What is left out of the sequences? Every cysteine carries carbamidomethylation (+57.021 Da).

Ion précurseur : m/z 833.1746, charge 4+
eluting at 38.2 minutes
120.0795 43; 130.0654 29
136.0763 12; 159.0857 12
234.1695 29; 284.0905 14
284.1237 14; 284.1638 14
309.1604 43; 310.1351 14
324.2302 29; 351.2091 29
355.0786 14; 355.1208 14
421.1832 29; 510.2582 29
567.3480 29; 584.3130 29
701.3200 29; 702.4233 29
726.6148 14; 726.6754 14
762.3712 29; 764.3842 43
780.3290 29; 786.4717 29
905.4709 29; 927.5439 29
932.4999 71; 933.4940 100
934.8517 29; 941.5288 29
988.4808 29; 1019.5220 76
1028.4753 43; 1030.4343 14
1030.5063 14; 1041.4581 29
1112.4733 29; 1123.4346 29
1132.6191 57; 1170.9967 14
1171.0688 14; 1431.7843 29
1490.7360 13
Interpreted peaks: y(8) = 932.4999, y(9) +S = 1019.5220, y(9) 2+ = 510.2582, y(10) +I = 1132.6191, b(12) = 1431.7843, b(10)-H2O 2+ = 584.3130, Imm-F = 120.0795, Imm-Y = 136.0763
Plausible peptides:
- LRPLSYPQTEVFLCCFSVISPASFQNIR (about even)

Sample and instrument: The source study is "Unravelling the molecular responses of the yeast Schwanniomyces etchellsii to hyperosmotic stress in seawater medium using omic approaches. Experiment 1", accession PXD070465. Sample details: organism: Schwanniomyces etchellsii; strain: CECT 11406; material: yeast cells. Digested with trypsin. The instrument in this experiment was TripleTOF 6600+.